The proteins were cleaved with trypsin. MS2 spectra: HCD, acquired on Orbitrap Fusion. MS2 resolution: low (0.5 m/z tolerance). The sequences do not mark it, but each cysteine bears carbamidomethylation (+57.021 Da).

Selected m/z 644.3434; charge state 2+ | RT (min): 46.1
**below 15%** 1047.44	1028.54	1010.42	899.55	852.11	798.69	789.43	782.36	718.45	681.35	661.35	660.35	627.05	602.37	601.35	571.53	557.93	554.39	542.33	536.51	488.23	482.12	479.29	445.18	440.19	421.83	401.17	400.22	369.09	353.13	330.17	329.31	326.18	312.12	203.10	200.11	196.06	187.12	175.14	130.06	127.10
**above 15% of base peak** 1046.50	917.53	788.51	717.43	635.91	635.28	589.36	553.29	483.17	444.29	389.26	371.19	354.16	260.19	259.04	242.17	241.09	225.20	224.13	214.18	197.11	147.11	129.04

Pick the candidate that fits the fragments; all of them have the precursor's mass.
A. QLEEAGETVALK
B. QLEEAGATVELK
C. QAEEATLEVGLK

B

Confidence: 99%
Fragment assignments:
y(1)-H2O	129.04
y(1)	147.11
a(2)	214.18
b(2)-H2O	224.13
b(2)-NH3	225.20
b(2)	242.17
y(2)	260.19
b(3)-H2O	353.13
b(3)-NH3	354.16
b(3)	371.19
y(3)	389.26
b(4)-H2O	482.12
b(4)-NH3	483.17
y(4)	488.23
b(5)-H2O	553.29
y(5)	589.36
parent-H2O^2+	635.28
y(6)	660.35
b(7)-H2O	681.35
y(7)	717.43
y(7) isotope	718.45
b(8)-H2O	782.36
y(8)	788.51
y(8) isotope	789.43
b(9)	899.55
y(9)	917.53
b(10)-H2O	1010.42
b(10)	1028.54
y(10)	1046.50
y(10) isotope	1047.44